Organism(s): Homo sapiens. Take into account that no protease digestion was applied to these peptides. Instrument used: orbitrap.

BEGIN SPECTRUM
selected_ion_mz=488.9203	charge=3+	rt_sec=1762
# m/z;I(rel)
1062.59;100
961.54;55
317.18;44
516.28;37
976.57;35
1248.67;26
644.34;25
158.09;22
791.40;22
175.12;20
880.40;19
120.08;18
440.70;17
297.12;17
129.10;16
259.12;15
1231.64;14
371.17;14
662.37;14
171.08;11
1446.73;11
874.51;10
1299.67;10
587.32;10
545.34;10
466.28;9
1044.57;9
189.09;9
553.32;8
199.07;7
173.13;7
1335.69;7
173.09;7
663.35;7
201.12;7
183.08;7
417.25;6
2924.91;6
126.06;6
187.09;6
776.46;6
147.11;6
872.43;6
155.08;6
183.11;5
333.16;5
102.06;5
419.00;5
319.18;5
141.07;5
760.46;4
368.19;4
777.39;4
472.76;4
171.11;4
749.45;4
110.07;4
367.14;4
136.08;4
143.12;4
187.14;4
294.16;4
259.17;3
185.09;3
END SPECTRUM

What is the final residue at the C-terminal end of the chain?
R, that is, arginine.

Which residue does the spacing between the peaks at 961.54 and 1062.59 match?
Gap 101.05: threonine (T), residue mass 101.05.

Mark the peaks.
y1 at 175.12; y3 at 417.25; y4 at 545.34; y6 at 760.46; y7 at 874.51; y8 at 961.54; y9 at 1062.59; y10 at 1248.67; y11 at 1335.69; y1-NH3 at 158.09; y8-NH3²⁺ at 472.76; y9-H2O at 1044.57; y10-NH3 at 1231.64; b2-H2O at 199.07; a1 at 102.06; a2 at 189.09

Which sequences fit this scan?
{"ESWTSNSKKLER": "99%"}

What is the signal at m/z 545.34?
The signal at m/z 545.34 corresponds to y4, namely the last 4 residues (KLER), charge 1+.